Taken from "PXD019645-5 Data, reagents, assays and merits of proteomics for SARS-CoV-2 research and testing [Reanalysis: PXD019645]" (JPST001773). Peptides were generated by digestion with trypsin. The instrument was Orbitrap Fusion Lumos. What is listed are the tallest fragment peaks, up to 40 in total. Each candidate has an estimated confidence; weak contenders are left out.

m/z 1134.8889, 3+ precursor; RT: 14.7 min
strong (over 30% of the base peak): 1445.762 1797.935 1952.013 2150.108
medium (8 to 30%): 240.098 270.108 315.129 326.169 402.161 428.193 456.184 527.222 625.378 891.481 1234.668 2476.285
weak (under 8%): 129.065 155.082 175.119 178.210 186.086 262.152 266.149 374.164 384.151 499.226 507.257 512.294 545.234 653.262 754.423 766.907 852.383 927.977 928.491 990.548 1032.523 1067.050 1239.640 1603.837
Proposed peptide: (+42.01)-SQGSPGDWAPLDPTPGPPASPNPFVHELHLSR
ID confidence: 99%
Modifications: acetylation on the N-terminus
Monoisotopic mass: 3401.6429 Da
Mass error: +0.6 ppm
Intensity explained: 87%
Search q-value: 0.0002
Precursor neutral mass: 3401.645 Da
Order not fixed by the main ion series: S1-G3, P5-D12, P13-T14, P21-N22, P23-F24, H29-L30
Ions assigned: 155.082 [internal PG] | 175.119 [y1] | 186.086 [internal QG] | 240.098 [b2-H2O] | 262.152 [y2] | 266.149 [internal PPA] | 270.108 [internal PGD] | 315.129 [b3] | 326.169 [internal PLD] | 374.164 [a4] | 384.151 [b4-H2O] | 402.161 [b4] | 456.184 [internal PGDW] | 507.257 [internal PGPPAS] | 512.294 [y4] | 527.222 [internal PGDWA] | 625.378 [y5] | 653.262 [b7-H2O] | 754.423 [y6] | 766.907 [y13++] | 891.481 [y7] | 927.977 [y17++] | 990.548 [y8] | 1067.050 [y20-NH3++] | 1234.668 [y10] | 1445.762 [y12] | 1603.837 [y14] | 1797.935 [y16] | 1952.013 [y18] | 2150.108 [y20]